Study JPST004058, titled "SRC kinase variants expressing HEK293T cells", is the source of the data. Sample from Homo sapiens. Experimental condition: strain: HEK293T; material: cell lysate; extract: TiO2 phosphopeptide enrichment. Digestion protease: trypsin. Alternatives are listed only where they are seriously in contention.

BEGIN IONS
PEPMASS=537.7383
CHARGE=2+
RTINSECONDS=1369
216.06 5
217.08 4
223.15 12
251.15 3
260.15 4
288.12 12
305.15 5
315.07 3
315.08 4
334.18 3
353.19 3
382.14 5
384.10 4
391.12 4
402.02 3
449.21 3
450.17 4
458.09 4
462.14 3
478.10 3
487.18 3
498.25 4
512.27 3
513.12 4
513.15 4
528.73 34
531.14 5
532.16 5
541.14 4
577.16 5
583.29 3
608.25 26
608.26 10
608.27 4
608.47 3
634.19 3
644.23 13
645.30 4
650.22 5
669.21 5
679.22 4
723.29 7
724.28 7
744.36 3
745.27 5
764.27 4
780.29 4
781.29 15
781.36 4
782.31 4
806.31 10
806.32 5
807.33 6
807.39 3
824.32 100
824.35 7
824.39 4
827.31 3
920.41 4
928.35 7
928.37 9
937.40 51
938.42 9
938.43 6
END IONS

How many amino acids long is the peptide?
8 amino acid residues.

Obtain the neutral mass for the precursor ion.
By the relation M = (m/z − 1.00728) × 2, M is 1073.462 Da.

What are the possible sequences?
#1 HLTDAY(ph)FK	0.99

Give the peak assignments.
217.08 int(TD); 223.15 a2; 251.15 b2; 288.12 int(TDA); 315.07 int(AY(ph)); 334.18 b3-18; 382.14 b6-18(2+); 449.21 b4-18; 462.14 int(AY(ph)F); 528.73 prec-18(2+); 531.14 int(TDAY(ph)); 577.16 int(DAY(ph)F); 608.25 y4; 723.29 y5; 781.29 b6; 806.31 y6-18; 824.32 y6; 928.35 b7; 937.40 y7